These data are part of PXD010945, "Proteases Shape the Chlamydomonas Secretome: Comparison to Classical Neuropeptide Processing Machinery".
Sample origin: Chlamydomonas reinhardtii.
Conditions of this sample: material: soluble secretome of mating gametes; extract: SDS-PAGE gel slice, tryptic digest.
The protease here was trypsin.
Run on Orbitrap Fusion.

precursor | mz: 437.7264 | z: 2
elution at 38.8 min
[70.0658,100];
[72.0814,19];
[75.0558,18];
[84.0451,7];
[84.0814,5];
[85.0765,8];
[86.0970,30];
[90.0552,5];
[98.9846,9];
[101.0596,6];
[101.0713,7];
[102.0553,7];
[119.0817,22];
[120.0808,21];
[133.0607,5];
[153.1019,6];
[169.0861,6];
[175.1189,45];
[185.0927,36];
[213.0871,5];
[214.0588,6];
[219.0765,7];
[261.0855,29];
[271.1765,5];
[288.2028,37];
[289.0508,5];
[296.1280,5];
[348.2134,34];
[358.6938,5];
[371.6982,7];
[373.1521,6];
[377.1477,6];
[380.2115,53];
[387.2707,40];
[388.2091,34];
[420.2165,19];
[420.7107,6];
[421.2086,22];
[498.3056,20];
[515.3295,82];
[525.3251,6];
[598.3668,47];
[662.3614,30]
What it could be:
#1 DPM(ox)QVLR	very high, 99%
PTMs: oxidation on M3
Calculated monoisotopic mass: 873.4378 Da
Precursor mass error: +0.5 ppm
Matched intensity: 70%
Cleavages seen: 6 of 6
What each peak is: 70.0658 (immonium P); 72.0814 (immonium V); 84.0451 (immonium Q-17); 86.0970 (immonium L/I); 101.0713 (immonium Q); 175.1189 (y(1)); 185.0927 (a(2)); 213.0871 (b(2)); 271.1765 (y(2)-17); 288.2028 (y(2)); 348.2134 (y(6)-64^2+); 371.6982 (y(6)-17^2+); 373.1521 (internal-PM(ox)Q); 380.2115 (y(6)^2+); 387.2707 (y(3)); 498.3056 (y(4)-17); 515.3295 (y(4)); 598.3668 (y(5)-64); 662.3614 (y(5))